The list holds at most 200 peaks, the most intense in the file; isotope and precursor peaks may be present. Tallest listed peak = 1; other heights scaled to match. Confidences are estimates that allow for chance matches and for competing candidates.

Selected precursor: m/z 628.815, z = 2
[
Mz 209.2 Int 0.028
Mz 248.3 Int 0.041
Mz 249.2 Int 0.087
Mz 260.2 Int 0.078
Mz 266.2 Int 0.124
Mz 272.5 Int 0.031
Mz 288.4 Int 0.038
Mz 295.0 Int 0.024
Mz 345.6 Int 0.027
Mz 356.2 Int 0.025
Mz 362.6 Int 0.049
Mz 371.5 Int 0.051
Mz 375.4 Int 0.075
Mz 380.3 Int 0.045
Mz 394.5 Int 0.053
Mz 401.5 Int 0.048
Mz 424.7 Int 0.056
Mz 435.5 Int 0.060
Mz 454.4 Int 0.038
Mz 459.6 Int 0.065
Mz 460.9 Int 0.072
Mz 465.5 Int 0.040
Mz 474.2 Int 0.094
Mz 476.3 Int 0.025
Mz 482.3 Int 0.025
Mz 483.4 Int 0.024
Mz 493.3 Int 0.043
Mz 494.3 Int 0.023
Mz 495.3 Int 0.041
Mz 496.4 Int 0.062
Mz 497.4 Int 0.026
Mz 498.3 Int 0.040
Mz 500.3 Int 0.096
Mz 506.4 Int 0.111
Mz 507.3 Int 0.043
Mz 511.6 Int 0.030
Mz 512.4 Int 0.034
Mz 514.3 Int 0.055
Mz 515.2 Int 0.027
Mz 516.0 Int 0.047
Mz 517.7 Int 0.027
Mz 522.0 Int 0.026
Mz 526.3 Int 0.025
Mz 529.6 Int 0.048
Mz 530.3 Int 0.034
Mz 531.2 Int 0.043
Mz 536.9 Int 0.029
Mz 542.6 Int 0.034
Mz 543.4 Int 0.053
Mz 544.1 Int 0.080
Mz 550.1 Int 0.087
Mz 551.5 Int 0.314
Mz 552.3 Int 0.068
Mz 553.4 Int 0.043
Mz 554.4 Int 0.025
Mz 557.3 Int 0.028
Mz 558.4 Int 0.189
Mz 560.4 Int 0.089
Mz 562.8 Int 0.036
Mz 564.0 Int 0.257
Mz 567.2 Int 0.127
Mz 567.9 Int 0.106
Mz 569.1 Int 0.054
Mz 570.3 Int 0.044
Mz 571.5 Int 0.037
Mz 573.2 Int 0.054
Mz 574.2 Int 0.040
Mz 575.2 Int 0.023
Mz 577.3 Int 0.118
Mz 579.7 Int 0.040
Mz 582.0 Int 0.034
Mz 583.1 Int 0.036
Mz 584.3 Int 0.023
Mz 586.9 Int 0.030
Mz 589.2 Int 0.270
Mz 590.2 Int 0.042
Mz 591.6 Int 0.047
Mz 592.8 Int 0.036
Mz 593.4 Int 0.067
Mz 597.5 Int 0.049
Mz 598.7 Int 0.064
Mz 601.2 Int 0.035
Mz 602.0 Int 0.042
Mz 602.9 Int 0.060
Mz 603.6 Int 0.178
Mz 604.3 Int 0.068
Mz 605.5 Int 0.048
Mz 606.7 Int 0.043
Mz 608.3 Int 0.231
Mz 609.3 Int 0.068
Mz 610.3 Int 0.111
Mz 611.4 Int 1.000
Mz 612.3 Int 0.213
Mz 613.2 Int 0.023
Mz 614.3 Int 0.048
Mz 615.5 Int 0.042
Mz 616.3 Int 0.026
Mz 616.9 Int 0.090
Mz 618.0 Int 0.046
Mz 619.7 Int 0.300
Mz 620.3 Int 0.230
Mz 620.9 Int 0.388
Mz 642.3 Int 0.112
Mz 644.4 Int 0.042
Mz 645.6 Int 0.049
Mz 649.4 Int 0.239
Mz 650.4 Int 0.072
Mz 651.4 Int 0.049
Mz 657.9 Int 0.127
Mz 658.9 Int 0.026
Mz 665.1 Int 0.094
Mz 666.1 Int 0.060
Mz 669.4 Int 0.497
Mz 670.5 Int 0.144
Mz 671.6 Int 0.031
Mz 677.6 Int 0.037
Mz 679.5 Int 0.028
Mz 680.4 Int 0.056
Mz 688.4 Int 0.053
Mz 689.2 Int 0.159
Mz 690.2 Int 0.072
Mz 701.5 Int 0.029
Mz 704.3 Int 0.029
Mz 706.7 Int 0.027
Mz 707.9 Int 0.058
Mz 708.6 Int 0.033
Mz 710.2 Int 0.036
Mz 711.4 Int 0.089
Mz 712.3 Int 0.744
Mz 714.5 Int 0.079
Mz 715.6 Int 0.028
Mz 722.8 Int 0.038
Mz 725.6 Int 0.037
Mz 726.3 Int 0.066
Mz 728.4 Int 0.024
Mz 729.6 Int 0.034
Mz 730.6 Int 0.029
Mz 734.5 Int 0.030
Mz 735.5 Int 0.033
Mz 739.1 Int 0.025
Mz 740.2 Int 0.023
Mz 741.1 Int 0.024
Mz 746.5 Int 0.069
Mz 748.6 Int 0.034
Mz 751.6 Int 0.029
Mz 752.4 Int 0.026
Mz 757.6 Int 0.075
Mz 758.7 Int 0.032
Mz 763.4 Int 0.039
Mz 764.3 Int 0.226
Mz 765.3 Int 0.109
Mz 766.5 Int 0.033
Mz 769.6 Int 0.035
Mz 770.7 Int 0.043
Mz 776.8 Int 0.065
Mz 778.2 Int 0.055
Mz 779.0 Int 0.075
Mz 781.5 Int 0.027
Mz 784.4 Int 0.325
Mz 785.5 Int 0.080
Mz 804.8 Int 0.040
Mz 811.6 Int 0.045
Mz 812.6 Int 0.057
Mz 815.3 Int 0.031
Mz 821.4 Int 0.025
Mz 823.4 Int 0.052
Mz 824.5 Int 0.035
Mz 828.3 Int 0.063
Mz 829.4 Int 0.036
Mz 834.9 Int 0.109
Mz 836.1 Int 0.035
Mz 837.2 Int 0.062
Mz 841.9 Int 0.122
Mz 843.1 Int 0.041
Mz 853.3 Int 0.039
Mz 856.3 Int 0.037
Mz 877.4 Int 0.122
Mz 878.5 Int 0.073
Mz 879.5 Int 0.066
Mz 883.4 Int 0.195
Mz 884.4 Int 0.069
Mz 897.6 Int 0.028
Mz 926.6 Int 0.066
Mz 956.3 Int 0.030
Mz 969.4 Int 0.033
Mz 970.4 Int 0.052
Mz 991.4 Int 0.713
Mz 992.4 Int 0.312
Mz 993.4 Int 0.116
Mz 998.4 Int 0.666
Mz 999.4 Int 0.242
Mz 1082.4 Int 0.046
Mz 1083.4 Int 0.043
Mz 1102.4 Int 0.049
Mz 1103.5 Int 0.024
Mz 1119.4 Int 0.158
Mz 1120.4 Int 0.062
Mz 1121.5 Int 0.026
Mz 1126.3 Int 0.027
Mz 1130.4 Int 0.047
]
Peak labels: y4 = 500.3, y5 +C[Methylthio] = 649.4, y6 +D = 764.3, y7 +I = 877.4, y8 +N = 991.4, y9 +Q = 1119.4, y9++ = 560.4, b2 +HQ = 266.2, b5 +NID = 608.3, b7 +C[Methylthio]V = 856.3, b8 +I = 969.4, b9 +I = 1082.4, y9-H2O++ = 551.5, b2-NH3 = 249.2, p-H2O++ = 619.7, b5 isotope = 609.3, y5 isotope = 650.4, y6 isotope = 765.3, y7 isotope = 878.5, y8 isotope = 992.4, y9 isotope = 1120.4
Candidate sequences:
1. HQNIDC[Methylthio]VIIR, probability 99%
Mods: methylthio (MMTS) blocking on C6
Chemical formula: C52H89N17O15S2
Monoisotopic mass: 1255.6165 Da
Explained intensity: 21%
Bonds covered: 9 of 9
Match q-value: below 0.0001
From protein: Isocitrate dehydrogenase [NAD] subunit, mitochondrial (BEMITA_LOCUS2042, A0A9P0A3A9)
Protein's organism: Bemisia tabaci

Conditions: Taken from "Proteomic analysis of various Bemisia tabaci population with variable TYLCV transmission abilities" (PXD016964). Sample species: Bemisia tabaci. Proteins were proteolysed with trypsin. The spectra were recorded on LTQ Orbitrap Velos. MS2 resolution: low (0.5 m/z tolerance).